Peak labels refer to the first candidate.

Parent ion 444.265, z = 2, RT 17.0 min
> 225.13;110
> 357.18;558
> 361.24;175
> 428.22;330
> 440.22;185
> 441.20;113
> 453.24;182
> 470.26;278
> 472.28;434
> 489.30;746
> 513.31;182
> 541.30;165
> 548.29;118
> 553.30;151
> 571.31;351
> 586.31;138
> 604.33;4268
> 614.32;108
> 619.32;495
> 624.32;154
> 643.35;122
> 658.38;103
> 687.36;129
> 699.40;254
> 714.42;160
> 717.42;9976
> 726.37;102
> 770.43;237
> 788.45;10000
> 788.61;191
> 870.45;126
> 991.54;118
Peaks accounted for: 361.24 y3 +LTK; 489.30 y4 +Q; 604.33 y5 +D; 717.42 y6 +I; 788.45 y7 +A; 472.28 y4-NH3; 699.40 y6-H2O; 357.18 IDQ internal; 428.22 AIDQ internal; 470.26 IDQL internal
Peptide candidates:
#1 VAIDQLTK, 0.99
PTMs: none | Molecular formula: C39H70N10O13 | Calculated mass: 886.5124 Da | Intensity explained: 88% | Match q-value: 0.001 | Observed mass: 886.515 Da | Residues the ladder does not order: L6-K8

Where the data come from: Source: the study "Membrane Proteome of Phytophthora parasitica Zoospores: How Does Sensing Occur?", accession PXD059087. The sample material stems from Phytophthora nicotianae. Sample details: material: zoospore flagella membrane fraction; time: zoospore stage; medium: V8 liquid medium, then 2% water agar for 7 days, zoospores released in water; extract: membrane-enriched (Mem-PER), SDS-PAGE gel band in-gel tryptic digest. The sample was digested using trypsin. Instrument | timsTOF Pro.